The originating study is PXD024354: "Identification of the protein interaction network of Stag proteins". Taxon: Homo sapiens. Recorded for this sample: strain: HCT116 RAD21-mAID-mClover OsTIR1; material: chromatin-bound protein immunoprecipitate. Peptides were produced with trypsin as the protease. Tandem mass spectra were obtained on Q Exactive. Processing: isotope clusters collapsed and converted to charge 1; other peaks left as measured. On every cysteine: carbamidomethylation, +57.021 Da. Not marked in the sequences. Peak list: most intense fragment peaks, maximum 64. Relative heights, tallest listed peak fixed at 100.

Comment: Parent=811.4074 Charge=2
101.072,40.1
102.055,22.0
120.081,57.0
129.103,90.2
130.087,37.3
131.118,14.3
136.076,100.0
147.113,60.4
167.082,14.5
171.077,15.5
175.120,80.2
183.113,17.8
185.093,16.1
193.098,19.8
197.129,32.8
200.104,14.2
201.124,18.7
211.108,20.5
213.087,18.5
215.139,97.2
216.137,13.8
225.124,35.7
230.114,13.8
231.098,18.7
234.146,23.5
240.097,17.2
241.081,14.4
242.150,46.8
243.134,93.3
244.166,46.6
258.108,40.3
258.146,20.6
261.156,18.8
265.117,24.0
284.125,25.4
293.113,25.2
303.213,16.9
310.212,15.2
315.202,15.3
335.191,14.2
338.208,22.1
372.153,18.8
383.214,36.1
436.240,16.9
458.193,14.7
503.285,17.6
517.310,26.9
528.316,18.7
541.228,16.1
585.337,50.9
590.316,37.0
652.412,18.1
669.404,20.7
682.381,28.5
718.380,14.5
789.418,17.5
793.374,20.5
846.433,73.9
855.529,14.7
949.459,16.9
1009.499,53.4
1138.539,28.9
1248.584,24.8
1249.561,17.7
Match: ELIQEYGAQSGGLEK - firm
Theoretical neutral mass: 1620.7995 Da
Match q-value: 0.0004
Protein match: Epiplakin (EPPK1, P58107)
Precursor neutral mass: 1620.800 Da
Stretches of unproven order: E1-L2, I3-Q4, G11-E14
Assignments: 101.072: imm. Q | 102.055: a1 | 129.103: y1-H2O | 130.087: y1-NH3 | 136.076: imm. Y | 147.113: y1 | 215.139: a2 | 225.124: b2-H2O | 243.134: b2 | 258.146: y2-H2O | 338.208: b3-H2O | 503.285: y5 | 590.316: y6 | 718.380: y7 | 789.418: y8 | 846.433: y9 | 1009.499: y10 | 1138.539: y11 | 1248.584: y12-H2O | 1249.561: y12-NH3